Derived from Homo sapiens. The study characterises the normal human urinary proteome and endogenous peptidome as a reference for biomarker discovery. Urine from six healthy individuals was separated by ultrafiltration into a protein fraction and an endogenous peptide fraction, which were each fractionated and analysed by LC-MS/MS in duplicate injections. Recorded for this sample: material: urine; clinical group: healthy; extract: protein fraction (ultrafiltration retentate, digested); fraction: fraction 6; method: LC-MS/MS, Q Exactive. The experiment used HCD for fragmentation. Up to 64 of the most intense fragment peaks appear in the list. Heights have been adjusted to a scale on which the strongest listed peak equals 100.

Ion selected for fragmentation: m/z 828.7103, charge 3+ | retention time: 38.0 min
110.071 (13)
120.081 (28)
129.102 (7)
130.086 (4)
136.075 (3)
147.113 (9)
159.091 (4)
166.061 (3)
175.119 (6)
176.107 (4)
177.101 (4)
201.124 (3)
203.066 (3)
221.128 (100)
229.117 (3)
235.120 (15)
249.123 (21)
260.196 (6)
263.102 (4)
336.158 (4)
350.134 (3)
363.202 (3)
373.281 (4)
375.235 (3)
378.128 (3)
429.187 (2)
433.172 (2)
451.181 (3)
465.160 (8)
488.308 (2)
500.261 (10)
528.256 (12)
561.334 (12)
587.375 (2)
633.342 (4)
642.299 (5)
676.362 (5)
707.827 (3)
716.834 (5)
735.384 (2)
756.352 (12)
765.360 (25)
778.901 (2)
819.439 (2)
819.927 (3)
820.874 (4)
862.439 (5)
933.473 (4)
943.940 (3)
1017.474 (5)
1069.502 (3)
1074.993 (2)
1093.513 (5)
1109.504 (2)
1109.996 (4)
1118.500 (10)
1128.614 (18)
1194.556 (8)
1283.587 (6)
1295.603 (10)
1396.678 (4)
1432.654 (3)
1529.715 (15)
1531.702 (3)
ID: TFSDFDIEPHTTC(+57.02)AWDSVTVR [very high]
Modified residues: carbamidomethylation on C13; Molecular formula: C109H158N28O37S; From protein: Cubilin (CUBN, O60494); Location: 2730-2750; Measured neutral mass: 2483.109 Da; Order not fixed by the main ion series: T1-F2, D6-E8, S17-V18, T19-V20
Marked peaks: 110.071: H immonium; 120.081: F immonium; 159.091: W immonium; 175.119: y(1)+; 201.124: int VT; 203.066: int SD; 221.128: a(2)+; 229.117: int DI; 235.120: int PH; 249.123: b(2)+; 263.102: int DF; 336.158: b(3)+; 350.134: int FSD; 375.235: y(3)+; 378.128: int DFD; 433.172: b(4)-H2O+; 451.181: b(4)+; 465.160: int SDFD; 561.334: y(5)+; 676.362: y(6)+; 707.827: y(12)-H2O++; 716.834: y(12)++; 756.352: y(13)-H2O++; 765.360: y(13)++; 820.874: y(14)-H2O++; 862.439: y(7)+; 933.473: y(8)+; 943.940: y(16)++; 1017.474: y(17)++; 1074.993: y(18)++; 1093.513: y(9)+; 1109.504: y(19)-H2O++; 1109.996: y(19)-NH3++; 1118.500: y(19)++; 1194.556: y(10)+; 1295.603: y(11)+; 1432.654: y(12)+; 1529.715: y(13)+